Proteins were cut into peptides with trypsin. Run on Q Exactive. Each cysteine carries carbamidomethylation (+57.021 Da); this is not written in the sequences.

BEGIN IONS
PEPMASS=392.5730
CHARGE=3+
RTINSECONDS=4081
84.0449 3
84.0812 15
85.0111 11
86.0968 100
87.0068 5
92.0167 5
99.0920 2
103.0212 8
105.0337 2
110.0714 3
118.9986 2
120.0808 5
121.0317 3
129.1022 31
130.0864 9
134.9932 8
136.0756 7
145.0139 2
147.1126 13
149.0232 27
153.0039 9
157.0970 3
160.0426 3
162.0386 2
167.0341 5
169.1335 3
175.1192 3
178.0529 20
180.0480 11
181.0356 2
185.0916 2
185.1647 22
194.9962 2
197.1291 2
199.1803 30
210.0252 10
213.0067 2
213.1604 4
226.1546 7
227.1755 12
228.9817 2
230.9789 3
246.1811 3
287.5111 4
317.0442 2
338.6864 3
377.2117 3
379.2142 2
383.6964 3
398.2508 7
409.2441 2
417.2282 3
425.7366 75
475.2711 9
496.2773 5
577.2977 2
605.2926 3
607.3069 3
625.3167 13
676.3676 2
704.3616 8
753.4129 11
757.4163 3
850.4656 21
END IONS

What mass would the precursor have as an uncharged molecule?
Applying (m/z − 1.00728) × 3 yields 1174.697 Da.

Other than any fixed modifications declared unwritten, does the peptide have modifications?
The answer is no.

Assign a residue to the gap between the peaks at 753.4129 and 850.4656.
With a residue mass of 97.0528, proline (P) matches the gap of 97.0527.

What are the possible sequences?
LLVPKESYVK - 99%

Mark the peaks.
84.0449 is Imm-E-H2O, 84.0812 is Imm-K-NH3, 86.0968 is Imm-L/I, 129.1022 is y1-H2O, 130.0864 is y1-NH3, 136.0756 is Imm-Y, 147.1126 is y1, 169.1335 is VP-CO internal, 185.1647 is LV-CO internal, 197.1291 is VP internal, 199.1803 is a2, 213.1604 is LV internal, 226.1546 is PK internal, 227.1755 is b2, 246.1811 is y2, 377.2117 is y6²⁺, 409.2441 is y3, 417.2282 is y7-NH3²⁺, 425.7366 is y7²⁺, 475.2711 is y8²⁺, 496.2773 is y4, 605.2926 is PKESY internal, 607.3069 is y5-H2O, 625.3167 is y5, 704.3616 is PKESYV internal, 753.4129 is y6, 850.4656 is y7

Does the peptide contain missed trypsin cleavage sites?
Count: 1. Location: after K5.

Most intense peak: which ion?
At m/z 86.0968 the ion is Imm-L/I, which denotes the immonium ion of leucine or isoleucine.